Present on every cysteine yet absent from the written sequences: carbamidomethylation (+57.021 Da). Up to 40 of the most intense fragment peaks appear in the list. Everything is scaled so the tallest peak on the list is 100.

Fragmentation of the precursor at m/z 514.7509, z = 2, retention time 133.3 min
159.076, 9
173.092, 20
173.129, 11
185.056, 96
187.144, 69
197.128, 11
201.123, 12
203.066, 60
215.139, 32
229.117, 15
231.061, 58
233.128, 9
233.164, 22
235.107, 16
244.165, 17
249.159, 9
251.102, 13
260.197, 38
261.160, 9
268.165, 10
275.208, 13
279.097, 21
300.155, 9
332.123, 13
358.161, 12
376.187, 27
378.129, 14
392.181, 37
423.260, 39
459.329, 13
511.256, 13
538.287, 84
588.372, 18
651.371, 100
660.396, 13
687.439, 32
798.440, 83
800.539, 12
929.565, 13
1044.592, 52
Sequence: DDFLDYLK
Confidence in the match: confident, 99%
Alternatives: none close
Chemical formula: C48H69N9O16; Error: +1.0 ppm; Backbone bonds with an ion: 5 of 7; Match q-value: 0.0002; Taxon: Aquifex aeolicus; Residues the ladder does not order: L7-K8
Assignments:
159.076, 9 none
173.092, 20 none
173.129, 11 none
185.056, 96 none
187.144, 69 none
197.128, 11 none
201.123, 12 int. LD-CO
203.066, 60 a2
215.139, 32 none
229.117, 15 int. LD
231.061, 58 b2
233.128, 9 none
233.164, 22 int. FL-CO
235.107, 16 none
244.165, 17 none
249.159, 9 none
251.102, 13 int. DY-CO
260.197, 38 y2
261.160, 9 int. FL
268.165, 10 none
275.208, 13 none
279.097, 21 int. DY
300.155, 9 none
332.123, 13 none
358.161, 12 none
376.187, 27 int. DFL
378.129, 14 b3
392.181, 37 int. LDY
423.260, 39 y3
459.329, 13 none
511.256, 13 none
538.287, 84 y4
588.372, 18 none
651.371, 100 y5
660.396, 13 none
687.439, 32 none
798.440, 83 y6
800.539, 12 none
929.565, 13 none
1044.592, 52 none

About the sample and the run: Origin (species): Aquifex aeolicus. The sample: strain: VF5; material: cells; medium: SME mineral medium with thiosulfate under H2/CO2; time: late exponential phase; extract: total protein extract (5% SDS), S-Trap digestion. The digest was prepared with trypsin. Instrument: Q Exactive (fragmentation by HCD).